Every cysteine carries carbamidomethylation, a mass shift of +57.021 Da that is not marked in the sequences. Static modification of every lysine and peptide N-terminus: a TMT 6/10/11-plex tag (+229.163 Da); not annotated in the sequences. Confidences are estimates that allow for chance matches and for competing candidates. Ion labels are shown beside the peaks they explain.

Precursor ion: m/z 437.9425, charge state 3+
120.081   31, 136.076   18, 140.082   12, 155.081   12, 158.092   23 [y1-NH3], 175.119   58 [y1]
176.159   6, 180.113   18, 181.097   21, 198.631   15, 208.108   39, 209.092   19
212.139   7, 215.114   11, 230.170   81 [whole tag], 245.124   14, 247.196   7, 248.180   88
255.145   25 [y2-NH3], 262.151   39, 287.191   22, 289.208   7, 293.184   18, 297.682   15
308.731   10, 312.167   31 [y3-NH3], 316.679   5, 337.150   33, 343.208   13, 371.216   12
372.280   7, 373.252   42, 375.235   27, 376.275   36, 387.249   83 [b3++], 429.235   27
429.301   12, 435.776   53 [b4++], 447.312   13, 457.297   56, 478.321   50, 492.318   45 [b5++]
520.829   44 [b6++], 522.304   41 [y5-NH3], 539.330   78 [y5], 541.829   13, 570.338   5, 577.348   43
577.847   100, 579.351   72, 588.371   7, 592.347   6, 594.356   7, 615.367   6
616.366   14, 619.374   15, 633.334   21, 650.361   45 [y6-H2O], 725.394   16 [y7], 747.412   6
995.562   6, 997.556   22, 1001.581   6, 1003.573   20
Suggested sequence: KGEPLGPR - secure, 99%
Modified residues: only the fixed ones
Chemical formula: C53[13C]8H104N14[15N]2O15
Theoretical neutral mass: 1310.8076 Da
Precursor error: -1.5 ppm
Cleavages seen: 6 of 7
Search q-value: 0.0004
Precursor neutral mass: 1310.806 Da

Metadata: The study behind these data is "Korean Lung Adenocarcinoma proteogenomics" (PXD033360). The sample derives from Homo sapiens. Sample conditions: material: lung tissue; clinical group: never-smoker lung adenocarcinoma without EGFR or ALK alteration; extract: tryptic peptides, high-pH reversed-phase fraction, global proteome; fraction: 8. Proteins were digested with trypsin. The instrument in this experiment was Q Exactive; ions were fragmented by HCD.